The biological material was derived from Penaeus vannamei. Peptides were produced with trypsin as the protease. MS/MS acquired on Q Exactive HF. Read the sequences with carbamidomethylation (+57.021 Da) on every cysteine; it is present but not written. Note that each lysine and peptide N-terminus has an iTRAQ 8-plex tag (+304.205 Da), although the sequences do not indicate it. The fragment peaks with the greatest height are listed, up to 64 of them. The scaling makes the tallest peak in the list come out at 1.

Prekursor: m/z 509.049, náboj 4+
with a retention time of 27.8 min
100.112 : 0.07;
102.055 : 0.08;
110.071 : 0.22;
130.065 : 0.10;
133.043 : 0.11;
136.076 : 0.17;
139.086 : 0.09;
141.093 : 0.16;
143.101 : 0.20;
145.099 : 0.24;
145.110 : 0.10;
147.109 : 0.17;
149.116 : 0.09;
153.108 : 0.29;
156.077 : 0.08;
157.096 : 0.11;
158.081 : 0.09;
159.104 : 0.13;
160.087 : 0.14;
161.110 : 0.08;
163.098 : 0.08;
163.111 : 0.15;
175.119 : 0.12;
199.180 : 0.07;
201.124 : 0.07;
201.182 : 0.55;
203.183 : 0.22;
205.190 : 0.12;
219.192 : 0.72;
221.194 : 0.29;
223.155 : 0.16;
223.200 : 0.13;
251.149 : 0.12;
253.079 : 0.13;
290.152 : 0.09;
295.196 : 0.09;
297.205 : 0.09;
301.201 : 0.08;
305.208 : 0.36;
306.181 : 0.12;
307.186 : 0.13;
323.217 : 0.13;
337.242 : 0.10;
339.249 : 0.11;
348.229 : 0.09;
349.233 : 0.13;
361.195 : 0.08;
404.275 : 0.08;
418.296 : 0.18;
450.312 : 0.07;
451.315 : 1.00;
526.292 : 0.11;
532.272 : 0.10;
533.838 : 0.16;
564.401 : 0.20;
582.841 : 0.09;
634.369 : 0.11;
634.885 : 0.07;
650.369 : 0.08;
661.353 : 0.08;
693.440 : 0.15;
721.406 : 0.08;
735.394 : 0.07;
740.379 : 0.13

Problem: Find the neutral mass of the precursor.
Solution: 2032.167 Da. Working: subtract the proton mass 1.00728 from the m/z, then multiply by 4.

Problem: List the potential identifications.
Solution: LTDKCNEIK [0.99]

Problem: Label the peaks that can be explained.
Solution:
y1 451.315
y2 564.401
b1 418.296
b4 2+ 533.838
y3 693.440
b3 634.369
C(cam) immonium 133.043
E immonium 102.055
b7 2+ 735.394

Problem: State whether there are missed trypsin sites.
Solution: n = 1; after K4.

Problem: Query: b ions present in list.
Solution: b1, b3, b4 and b7.